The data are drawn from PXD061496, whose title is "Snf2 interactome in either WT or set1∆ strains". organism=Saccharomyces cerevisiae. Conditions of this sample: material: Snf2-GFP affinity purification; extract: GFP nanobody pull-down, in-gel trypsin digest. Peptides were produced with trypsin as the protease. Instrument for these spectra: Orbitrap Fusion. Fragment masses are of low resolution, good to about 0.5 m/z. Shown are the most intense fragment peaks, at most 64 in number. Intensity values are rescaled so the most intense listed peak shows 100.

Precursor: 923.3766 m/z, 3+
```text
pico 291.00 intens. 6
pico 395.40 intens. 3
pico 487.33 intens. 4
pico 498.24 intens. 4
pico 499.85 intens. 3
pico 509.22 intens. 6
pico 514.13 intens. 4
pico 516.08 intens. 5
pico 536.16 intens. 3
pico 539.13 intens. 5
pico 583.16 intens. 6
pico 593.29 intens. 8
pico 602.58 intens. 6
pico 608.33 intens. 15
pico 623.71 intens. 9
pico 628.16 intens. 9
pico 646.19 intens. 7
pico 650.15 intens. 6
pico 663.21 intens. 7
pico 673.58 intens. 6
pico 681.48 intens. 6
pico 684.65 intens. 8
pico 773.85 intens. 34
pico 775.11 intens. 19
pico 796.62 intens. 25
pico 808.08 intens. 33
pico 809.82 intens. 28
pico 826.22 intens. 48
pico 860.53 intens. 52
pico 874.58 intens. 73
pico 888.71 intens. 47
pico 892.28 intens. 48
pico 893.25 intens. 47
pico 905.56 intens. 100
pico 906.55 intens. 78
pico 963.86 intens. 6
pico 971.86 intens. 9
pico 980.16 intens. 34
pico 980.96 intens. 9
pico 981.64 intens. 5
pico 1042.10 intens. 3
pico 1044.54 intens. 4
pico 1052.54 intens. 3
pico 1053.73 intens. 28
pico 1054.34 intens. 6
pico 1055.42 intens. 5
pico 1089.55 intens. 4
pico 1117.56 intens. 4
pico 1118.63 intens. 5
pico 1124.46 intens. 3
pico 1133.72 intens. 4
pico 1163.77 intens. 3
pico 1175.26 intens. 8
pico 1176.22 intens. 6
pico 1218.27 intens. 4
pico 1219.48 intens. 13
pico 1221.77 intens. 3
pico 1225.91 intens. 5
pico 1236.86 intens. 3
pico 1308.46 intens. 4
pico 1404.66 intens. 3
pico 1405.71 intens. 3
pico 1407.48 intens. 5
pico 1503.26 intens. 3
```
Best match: SSSASNEFVPNTSDNNNN[+0.9840]SNNHNM[+15.9949]R
How sure: outside chance, 25%
Close rivals: SSSASNEFVPNTSDNNNNSNNHN[+0.9840]M[+15.9949]R (outside chance, 10%); SSSASNEFVPNTSDNNN[+0.9840]NSNNHNM[+15.9949]R (outside chance, 10%); SSSASNEFVPNTSDNNNNSNN[+0.9840]HNM[+15.9949]R (outside chance, 10%); something unlisted (uncertain, 45%)
Neutral mass: 2767.108 Da
Labelled peaks (top candidate): 1117.56 = y9, 980.16 = y17^2+, 1053.73 = y18^2+, 1175.26 = y20^2+, 663.21 = b7, 1308.46 = b13, 826.22 = b16^2+, 971.86 = y17-NH3^2+, 892.28 = b9-NH3, 874.58 = b17-H2O^2+, 1089.55 = b21-H2O^2+, 888.71 = y7 or y24-H2O^3+